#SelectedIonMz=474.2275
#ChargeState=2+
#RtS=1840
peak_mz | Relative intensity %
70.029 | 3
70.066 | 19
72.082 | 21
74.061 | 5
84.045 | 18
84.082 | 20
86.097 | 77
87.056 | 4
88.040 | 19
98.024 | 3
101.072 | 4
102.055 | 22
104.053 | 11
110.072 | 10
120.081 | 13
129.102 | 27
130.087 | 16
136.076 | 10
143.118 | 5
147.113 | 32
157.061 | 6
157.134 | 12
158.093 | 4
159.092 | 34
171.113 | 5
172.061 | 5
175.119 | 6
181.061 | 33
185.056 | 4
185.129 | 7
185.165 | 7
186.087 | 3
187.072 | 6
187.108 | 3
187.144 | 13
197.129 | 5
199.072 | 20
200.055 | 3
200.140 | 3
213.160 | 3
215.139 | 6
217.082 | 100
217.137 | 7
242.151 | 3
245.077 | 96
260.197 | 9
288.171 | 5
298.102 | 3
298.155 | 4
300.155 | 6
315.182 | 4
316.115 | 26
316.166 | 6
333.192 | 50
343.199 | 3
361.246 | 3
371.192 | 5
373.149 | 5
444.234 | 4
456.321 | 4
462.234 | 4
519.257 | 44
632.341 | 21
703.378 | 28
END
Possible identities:
1) DEAIGEWK (confident, 99%)
Modified residues: none | Molecular formula: C42H62N10O15 | Calculated monoisotopic mass: 946.4396 Da | Precursor error: +0.9 ppm | Bond coverage: 6 of 7 | Observed mass: 946.440 Da | Stretches of unproven order: D1-E2
Peak assignments: [(84.045, "Imm-E-H2O"), (84.082, "Imm-K-NH3"), (86.097, "Imm-L/I"), (88.040, "a1"), (102.055, "Imm-E"), (129.102, "y1-H2O"), (130.087, "y1-NH3"), (143.118, "internal IG-CO"), (147.113, "y1"), (157.134, "internal AI-CO"), (159.092, "Imm-W"), (171.113, "internal IG"), (185.129, "internal AI"), (187.072, "internal GE"), (217.082, "a2"), (242.151, "internal AIG"), (245.077, "b2"), (298.102, "b3-H2O"), (300.155, "internal IGE"), (315.182, "y2-H2O"), (316.115, "b3"), (316.166, "y2-NH3"), (333.192, "y2"), (371.192, "internal EAIG"), (373.149, "internal GEW"), (462.234, "y3"), (519.257, "y4"), (632.341, "y5"), (703.378, "y6")]

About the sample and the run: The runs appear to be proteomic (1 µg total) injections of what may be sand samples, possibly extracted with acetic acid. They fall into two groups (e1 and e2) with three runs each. Peptides were generated by digestion with trypsin. Fragment ions were generated by HCD.